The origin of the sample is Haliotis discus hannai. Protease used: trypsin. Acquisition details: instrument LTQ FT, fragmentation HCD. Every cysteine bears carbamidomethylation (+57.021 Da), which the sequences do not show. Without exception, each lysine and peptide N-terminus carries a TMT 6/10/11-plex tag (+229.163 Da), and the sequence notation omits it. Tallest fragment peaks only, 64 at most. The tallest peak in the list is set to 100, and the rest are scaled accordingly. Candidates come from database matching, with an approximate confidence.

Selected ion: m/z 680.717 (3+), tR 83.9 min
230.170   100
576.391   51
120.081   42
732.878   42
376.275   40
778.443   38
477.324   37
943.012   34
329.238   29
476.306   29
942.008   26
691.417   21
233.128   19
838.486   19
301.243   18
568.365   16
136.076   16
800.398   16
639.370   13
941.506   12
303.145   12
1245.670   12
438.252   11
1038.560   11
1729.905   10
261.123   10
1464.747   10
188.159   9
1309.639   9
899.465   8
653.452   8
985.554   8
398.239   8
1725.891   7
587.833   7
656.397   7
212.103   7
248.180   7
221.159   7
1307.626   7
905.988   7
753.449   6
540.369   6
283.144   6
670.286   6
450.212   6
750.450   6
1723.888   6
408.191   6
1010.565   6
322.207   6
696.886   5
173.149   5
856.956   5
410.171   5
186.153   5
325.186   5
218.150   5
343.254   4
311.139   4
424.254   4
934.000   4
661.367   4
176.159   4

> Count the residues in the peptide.
It has 12 residues.

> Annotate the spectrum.
376.275 y1
477.324 y2
576.391 y3
691.417 y4
838.486 y5
985.554 y6
1245.670 y8
329.238 b1
476.306 b2
639.370 b3
398.239 b4++
1464.747 b9
732.878 b9++
778.443 b4-NH3
438.252 b5-NH3++
1038.560 b6-NH3
301.243 a1
233.128 PY-CO internal
261.123 PY internal
283.144 FY-CO internal
311.139 FY internal
408.191 PYF internal
410.171 FFD internal
670.286 PYFFD internal
120.081 imm(F)
136.076 imm(Y)
230.170 cleaved tag

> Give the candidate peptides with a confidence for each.
VFYRPYFFDVTK
Probability correct: 99%

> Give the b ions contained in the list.
b1, b2, b3, b4 and b9.

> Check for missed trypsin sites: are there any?
No missed cleavages.

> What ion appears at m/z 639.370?
m/z 639.370, ion b3, the first 3 residues (VFY), charge 1+.

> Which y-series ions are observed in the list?
y1, y2, y3, y4, y5, y6 and y8.